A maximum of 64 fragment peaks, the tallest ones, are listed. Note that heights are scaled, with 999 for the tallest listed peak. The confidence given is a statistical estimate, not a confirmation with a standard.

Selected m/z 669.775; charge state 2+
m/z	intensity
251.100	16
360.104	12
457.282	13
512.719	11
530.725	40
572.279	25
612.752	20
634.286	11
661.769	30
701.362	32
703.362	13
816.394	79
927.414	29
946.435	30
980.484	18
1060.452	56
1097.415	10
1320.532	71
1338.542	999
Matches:
1. DYDEDEDGRPK (strong)
Modified residues: none; Calculated monoisotopic mass: 1337.5372 Da; Matched intensity: 83%; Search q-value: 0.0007; Neutral mass: 1337.535 Da
Peak labels:
251.100	16	a2
360.104	12	?
457.282	13	y4
512.719	11	?
530.725	40	y9^2
572.279	25	?
612.752	20	?
634.286	11	?
661.769	30	?
701.362	32	y6
703.362	13	?
816.394	79	y7
927.414	29	y8-H2O
946.435	30	?
980.484	18	?
1060.452	56	y9
1097.415	10	?
1320.532	71	?
1338.542	999	prec

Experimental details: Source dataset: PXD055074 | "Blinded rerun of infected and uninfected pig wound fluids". This sample is of Sus scrofa domesticus origin. Conditions of this sample: material: wound fluid from dressing; time: 24 hours post infection (day 1); extract: endogenous peptides (30 kDa filtrate). The peptides result from digestion with trypsin. Mass spectrometer: timsTOF HT.